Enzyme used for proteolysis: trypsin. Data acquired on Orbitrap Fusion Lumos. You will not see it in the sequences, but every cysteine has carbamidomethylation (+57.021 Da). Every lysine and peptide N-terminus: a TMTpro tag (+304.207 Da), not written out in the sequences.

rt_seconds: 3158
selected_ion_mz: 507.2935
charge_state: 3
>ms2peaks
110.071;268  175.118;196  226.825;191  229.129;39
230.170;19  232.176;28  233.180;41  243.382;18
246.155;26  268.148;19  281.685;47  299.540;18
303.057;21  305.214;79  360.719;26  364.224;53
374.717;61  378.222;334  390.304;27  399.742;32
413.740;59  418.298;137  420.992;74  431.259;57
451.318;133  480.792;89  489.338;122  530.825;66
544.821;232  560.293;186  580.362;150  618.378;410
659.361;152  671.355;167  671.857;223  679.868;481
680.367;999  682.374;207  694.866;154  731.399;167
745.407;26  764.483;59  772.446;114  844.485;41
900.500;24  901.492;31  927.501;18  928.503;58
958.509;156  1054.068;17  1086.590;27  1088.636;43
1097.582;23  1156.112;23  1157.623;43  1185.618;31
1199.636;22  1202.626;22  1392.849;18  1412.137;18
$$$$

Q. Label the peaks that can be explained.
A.
| m/z | ion |
|---|---|
| 175.12 | y1 +R |
| 246.16 | y2 +A |
| 560.29 | y4 +QW |
| 659.36 | y5 +V |
| 772.45 | y6 +L |
| 901.49 | y7 +E |
| 958.51 | y8 +G |
| 281.69 | b2++ +TR |
| 374.72 | b4++ +GE |
| 431.26 | b5++ +L |
| 480.79 | b6++ +V |
| 1088.64 | b7 +Q |
| 544.82 | b7++ |
| 229.13 | y2-NH3 |
| 1097.58 | y9-NH3 |
| 731.40 | b4-NH3 |
| 844.49 | b5-NH3 |
| 305.21 | cleaved tag |

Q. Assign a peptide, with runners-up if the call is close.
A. TRGELVQWAR
Confidence: 0.99
Other candidates: -

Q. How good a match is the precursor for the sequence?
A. The error is -0.3 ppm, given a calculated m/z of 507.2937.

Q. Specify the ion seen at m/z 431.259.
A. mz=431.259; ion=b5++; description=the first 5 residues (TRGEL), charge 2+

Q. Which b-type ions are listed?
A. b2, b4, b5, b6 and b7.